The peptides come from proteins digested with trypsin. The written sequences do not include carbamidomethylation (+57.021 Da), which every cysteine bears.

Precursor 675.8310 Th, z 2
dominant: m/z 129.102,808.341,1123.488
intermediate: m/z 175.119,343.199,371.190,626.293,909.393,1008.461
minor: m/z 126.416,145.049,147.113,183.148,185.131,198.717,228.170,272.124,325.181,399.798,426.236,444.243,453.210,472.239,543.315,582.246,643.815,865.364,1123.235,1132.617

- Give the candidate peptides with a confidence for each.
  VKDVTPEEYDR
Chance of being right: 99%

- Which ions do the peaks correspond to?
  y1 175.119, b2 228.170, b3-H2O 325.181, b3 343.199, internal KDVT 444.243, y3 453.210, b5 543.315, y4 582.246, y10(2+) 626.293, y6 808.341, y7 909.393, y8 1008.461, y9 1123.488

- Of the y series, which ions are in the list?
  y1, y3, y4, y6, y7, y8, y9 and y10.

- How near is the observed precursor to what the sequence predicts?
  Calc. m/z 675.8304, error +0.8 ppm.

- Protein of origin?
  Putative trihydroxynaphthalene reductase (tih, A7DWM6), residues 123 to 133 (not unique: other genes encoding it, 1).

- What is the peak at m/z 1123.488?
  The ion observed at m/z 1123.488 is y9. It represents the last 9 residues (DVTPEEYDR), charge 1+.